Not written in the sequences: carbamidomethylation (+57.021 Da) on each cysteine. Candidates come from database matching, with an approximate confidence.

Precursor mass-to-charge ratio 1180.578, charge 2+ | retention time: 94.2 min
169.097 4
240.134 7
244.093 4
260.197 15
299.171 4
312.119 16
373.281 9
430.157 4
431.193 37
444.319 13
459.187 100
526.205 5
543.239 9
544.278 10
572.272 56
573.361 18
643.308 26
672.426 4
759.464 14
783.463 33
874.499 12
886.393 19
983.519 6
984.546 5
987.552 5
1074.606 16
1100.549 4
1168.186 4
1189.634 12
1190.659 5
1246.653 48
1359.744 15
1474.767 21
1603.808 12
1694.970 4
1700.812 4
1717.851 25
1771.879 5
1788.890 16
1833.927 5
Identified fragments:
260.197 y2 +IK
373.281 y3 +L
444.319 y4 +A
573.361 y5 +E
672.426 y6 +V
759.464 y7 +S
1074.606 y10 +SLD
1189.634 y11 +D
1246.653 y12 +G
1359.744 y13 +L
1474.767 y14 +D
1603.808 y15 +E
1717.851 y16 +N
1788.890 y17 +A
312.119 b3 +[Gln->pyro-Glu]-QEA
459.187 b4 +F
572.272 b5 +L
643.308 b6 +A
886.393 b8 +NE
1700.812 y16-NH3
431.193 a4
544.278 a5
244.093 int NE
299.171 int LAN
430.157 int ANED
Peptide matches:
1. [Gln->pyro-Glu]-QEAFLANEDLGDSLDSVEALIK (99%)
Chemical formula: C103H162N24O39 | Calculated monoisotopic mass: 2359.1431 Da | Share of listed intensity explained: 82% | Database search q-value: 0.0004 | Source protein: Spectrin alpha chain (PSYICH_LOCUS6512, A0A9P0G8J2) | Residues: 490-511 | Organism: Psylliodes chrysocephalus | Order not shown by the fragments: Q1-A3, S13-D15, I21-K22

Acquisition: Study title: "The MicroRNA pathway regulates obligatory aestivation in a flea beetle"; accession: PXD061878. The sample originates from Psylliodes chrysocephalus. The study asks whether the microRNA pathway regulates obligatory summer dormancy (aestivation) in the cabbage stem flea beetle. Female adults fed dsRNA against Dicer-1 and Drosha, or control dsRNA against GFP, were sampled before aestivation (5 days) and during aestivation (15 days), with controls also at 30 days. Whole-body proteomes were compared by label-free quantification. Conditions of this sample: material: whole body, adult females (pool of 4). The enzyme used for digestion was trypsin. The fragmentation method was HCD, and the measurements were made on Q Exactive.